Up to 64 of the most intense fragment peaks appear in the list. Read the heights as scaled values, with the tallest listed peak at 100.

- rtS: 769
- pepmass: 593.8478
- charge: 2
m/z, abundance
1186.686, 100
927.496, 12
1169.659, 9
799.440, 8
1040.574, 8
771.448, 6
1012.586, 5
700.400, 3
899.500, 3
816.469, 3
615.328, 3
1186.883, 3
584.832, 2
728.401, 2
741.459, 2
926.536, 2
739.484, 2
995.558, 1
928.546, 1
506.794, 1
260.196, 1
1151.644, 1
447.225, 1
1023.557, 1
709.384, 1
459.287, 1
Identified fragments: 260.20 (y2+ +LK), 459.29 (y4+ +AQ), 615.33 (b5+), 728.40 (b6+ +I), 799.44 (b7+ +A), 927.50 (b8+ +Q), 1040.57 (b9+ +L), 926.54 (y8-NH3+), 1023.56 (b9-NH3+), 771.45 (a7+), 899.50 (a8+), 1012.59 (a9+), 584.83 (prec-H2O++), 1186.69 (prec+)
Likeliest peptide: SRKENIAQLK
Estimated probability: 99%
Elemental formula: C50H91N17O16
Theoretical neutral mass: 1185.6830 Da
Intensity explained: 84%
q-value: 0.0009
Taxon: Homo sapiens
Residues the ladder does not order: S1-N5

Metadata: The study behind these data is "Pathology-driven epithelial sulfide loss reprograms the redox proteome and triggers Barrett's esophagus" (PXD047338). Sample origin: Homo sapiens. Biopsies lysed in HEN buffer with NBF-Cl; persulfidated proteins enriched (dimedone-based switch) or total proteome after methanol/chloroform precipitation; trypsin digestion, HLB desalting; nanoLC C18 gradient, timsTOF Pro 2 PASEF DDA; PEAKS Online. Digestion of the proteins employed trypsin. The peptides were measured on timsTOF Pro 2.